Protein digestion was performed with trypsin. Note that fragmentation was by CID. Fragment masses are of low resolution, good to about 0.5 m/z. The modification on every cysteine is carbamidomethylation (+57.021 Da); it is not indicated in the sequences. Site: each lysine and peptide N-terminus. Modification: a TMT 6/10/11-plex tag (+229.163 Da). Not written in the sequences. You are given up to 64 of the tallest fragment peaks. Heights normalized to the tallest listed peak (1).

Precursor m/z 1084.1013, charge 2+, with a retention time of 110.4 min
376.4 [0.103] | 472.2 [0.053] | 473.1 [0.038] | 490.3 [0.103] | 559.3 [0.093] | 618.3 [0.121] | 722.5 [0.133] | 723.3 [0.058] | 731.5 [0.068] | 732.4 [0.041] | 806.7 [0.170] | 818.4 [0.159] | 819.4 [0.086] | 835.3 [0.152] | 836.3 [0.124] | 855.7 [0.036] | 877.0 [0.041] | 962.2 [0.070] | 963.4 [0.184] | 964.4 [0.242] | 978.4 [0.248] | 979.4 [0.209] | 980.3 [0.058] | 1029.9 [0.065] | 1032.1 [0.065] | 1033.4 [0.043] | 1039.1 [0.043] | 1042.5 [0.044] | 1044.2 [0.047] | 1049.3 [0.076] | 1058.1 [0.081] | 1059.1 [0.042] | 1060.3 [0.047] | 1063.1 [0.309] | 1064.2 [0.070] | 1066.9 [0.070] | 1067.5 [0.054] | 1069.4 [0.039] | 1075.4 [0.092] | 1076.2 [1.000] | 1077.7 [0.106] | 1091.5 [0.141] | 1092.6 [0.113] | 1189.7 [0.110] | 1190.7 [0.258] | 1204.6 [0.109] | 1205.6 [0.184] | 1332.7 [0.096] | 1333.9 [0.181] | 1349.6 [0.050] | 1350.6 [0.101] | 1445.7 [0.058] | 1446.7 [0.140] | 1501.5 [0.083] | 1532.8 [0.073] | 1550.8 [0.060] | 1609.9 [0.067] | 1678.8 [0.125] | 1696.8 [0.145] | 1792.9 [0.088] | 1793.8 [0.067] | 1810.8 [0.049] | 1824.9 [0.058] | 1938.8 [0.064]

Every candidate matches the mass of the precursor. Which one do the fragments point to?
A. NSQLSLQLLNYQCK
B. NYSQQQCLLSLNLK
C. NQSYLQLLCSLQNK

Answer: C, NQSYLQLLCSLQNK. b and y ions matched: 2 for A, 8 for B and 18 for C.

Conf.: 99%
Labelled peaks: 376.4 is y1, 490.3 is y2, 618.3 is y3, 731.5 is y4, 978.4 is y6, 1091.5 is y7, 1204.6 is y8, 1332.7 is y9, 1445.7 is y10, 559.3 is b3, 722.5 is b4, 835.3 is b5, 963.4 is b6, 1189.7 is b8, 1349.6 is b9, 1678.8 is y12-NH3, 1532.8 is b11-NH3, 818.4 is y5 or b5-NH3, 1075.4 is precursor-H2O^2+, 732.4 is y4 iso1, 1092.6 is y7 iso1